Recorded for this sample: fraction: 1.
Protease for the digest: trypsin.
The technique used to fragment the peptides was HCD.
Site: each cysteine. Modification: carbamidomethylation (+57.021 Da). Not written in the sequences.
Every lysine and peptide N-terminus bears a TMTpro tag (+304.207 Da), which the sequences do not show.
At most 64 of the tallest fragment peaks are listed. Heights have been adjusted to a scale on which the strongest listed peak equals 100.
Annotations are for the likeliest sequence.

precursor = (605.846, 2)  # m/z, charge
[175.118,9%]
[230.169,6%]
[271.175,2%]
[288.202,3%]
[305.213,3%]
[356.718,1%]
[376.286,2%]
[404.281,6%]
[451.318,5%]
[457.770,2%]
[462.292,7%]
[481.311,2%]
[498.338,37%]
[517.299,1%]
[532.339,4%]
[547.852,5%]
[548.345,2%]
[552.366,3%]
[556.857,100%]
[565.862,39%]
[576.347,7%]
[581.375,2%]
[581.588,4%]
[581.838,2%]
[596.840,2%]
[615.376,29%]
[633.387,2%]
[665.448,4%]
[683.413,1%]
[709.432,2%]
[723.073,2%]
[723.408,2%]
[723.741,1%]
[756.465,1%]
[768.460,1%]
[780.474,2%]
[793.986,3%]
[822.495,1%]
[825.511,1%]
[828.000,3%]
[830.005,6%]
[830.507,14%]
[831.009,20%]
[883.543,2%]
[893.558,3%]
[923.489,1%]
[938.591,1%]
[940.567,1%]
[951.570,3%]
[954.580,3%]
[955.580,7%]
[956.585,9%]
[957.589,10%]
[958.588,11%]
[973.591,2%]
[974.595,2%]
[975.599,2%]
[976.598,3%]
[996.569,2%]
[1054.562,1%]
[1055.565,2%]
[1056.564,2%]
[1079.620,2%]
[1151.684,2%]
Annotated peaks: y1 +R 175.118, y2 +L 288.202, y4 +PL 498.338, b1 +V 404.281, b2 +Q 532.339, b5 +T[+79.9663]PL 923.489, y2-NH3 271.175, y4-NH3 481.311, y5-H3PO4 581.375, y6-H3PO4 709.432, b3-H3PO4 615.376, b5-H3PO4 825.511, b6-H3PO4 938.591, a1 376.286, prec-H3PO4^2+ 556.857, prec-H2O^2+ 596.840, whole tag 305.213
Candidates, best first: {"VQT[+79.9663]PLLR": "near certain"}
Modified residues: phosphorylation on T3 | Chemical formula: C45[13C]7H93N12[15N]2O16P | Monoisotopic mass: 1209.6807 Da | Share of listed intensity explained: 49% | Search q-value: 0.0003 | Neutral mass: 1209.677 Da | Order taken from the database: P4-L5